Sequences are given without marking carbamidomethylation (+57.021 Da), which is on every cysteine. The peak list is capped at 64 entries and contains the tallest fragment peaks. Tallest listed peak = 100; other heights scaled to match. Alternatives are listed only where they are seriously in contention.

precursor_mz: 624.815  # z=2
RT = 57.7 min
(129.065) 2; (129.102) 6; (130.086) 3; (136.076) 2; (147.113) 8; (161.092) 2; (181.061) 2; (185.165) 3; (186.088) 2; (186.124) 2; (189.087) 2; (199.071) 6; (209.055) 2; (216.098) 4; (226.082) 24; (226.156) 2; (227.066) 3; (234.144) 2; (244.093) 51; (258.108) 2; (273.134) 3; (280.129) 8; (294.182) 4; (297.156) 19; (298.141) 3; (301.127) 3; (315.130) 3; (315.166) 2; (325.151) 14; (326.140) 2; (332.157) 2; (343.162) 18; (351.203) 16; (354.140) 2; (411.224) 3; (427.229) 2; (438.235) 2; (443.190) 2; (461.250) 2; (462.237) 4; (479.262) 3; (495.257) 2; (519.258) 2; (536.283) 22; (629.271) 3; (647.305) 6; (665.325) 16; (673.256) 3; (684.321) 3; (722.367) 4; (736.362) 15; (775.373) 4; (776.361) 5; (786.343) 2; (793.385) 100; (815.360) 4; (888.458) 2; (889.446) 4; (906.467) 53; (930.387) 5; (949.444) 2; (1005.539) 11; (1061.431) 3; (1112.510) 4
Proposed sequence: ENVLGAEGQGFK
Confidence in the match: very high
Modifications: none
Calculated mass: 1247.6146 Da
Share of listed intensity explained: 78%
Cleavages seen: 10 of 11
Interpreted peaks: 129.07: int(GA) | 129.10: y1-H2O | 130.09: y1-NH3 | 147.11: y1 | 186.09: int(GQ) | 216.10: a2 | 226.08: b2-H2O | 227.07: b2-NH3 | 244.09: b2 | 258.11: int(GAE) | 294.18: y2 | 315.13: int(EGQ) | 315.17: a3 | 325.15: b3-H2O | 343.16: b3 | 351.20: y3 | 438.24: b4-H2O | 461.25: y4-H2O | 462.24: y4-NH3 | 479.26: y4 | 495.26: b5-H2O | 519.26: y5-NH3 | 536.28: y5 | 665.33: y6 | 736.36: y7 | 775.37: y8-H2O | 776.36: y8-NH3 | 793.39: y8 | 888.46: y9-H2O | 889.45: y9-NH3 | 906.47: y9 | 1005.54: y10

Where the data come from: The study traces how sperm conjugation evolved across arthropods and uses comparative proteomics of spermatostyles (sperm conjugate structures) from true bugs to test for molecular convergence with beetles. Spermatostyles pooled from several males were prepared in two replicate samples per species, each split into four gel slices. Conditions of this sample: organism: Cuerna striata; material: spermatostyles (pooled from several males); extract: SDS-PAGE gel slice, in-gel tryptic digest; fraction: gel slice 3. Digestion: trypsin. Source instrument: Orbitrap Fusion Lumos.